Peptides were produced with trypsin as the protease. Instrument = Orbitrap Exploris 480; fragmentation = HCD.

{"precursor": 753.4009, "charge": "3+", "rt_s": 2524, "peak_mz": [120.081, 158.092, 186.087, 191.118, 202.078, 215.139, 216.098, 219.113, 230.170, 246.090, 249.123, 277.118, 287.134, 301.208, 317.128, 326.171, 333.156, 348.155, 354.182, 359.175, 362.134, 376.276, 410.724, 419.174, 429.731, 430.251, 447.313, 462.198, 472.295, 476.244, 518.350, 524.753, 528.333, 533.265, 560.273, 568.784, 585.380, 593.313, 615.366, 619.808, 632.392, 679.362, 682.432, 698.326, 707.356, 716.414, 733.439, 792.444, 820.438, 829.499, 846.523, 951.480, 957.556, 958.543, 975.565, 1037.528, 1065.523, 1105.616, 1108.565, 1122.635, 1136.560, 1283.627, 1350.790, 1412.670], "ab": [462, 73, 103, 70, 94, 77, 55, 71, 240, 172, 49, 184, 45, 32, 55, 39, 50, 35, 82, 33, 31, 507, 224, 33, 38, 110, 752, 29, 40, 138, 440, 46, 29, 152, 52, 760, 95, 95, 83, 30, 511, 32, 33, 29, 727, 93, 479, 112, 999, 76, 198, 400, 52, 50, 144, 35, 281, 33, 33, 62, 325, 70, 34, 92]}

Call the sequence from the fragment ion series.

Since the precursor at m/z 753.4009 has charge 3+, its neutral mass is 2257.181 Da.

y ladder, read from the C-terminal end, beginning with water plus a proton (19.018):
y1 376.276: +357.258 = K(+229.16)
y2 447.313: +71.037 = A
y3 518.350: +71.037 = A
y4 632.392: +114.042 = N
y5 733.439: +101.047 = T
y6 846.523: +113.084 = L/I
y7 975.565: +129.042 = E
y8 1122.635: +147.070 = F
Final y -> MH+: 1135.55 = a gap of unknown composition

b ions, from the N-terminus, starting at a proton (1.007):
b1 301.208: +300.201 = A with the terminal +229.16
b2 430.251: +129.043 = E
b3 593.313: +163.062 = Y
b4 707.356: +114.043 = N
b5 820.438: +113.082 = L/I
b6 951.480: +131.042 = M
b7 1065.523: +114.043 = N
b8 1136.560: +71.037 = A
b9 1283.627: +147.067 = F
b10 1412.670: +129.043 = E

(tmt)-AEYNLMNAFELTNAAK(tmt) is the matched peptide, and its calculated mass is 2257.182 Da. Caveat: nothing in these steps tells L from I.

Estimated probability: 99%
Marked peaks: 376.28 is y1 | 447.31 is y2 | 518.35 is y3 | 632.39 is y4 | 733.44 is y5 | 846.52 is y6 | 975.57 is y7 | 1122.64 is y8 | 301.21 is b1 | 430.25 is b2 | 593.31 is b3 | 707.36 is b4 | 820.44 is b5 | 951.48 is b6 | 1065.52 is b7 | 1136.56 is b8 | 1283.63 is b9 | 1412.67 is b10 | 615.37 is y4-NH3 | 716.41 is y5-NH3 | 829.50 is y6-NH3 | 957.56 is y7-H2O | 958.54 is y7-NH3 | 1105.62 is y8-NH3 | 679.36 is a4 | 792.44 is a5 | 1037.53 is a7 | 1108.57 is a8 | 158.09 is internal NA-CO | 186.09 is internal NA | 191.12 is internal AF-CO | 215.14 is internal LT | 216.10 is internal TN | 219.11 is internal AF | 246.09 is internal MN | 249.12 is internal FE-CO | 277.12 is internal FE | 287.13 is internal TNA | 317.13 is internal MNA | 333.16 is internal NAF | 348.16 is internal AFE | 359.18 is internal NLM | 462.20 is internal NAFE | 120.08 is F immonium | 230.17 is tag ion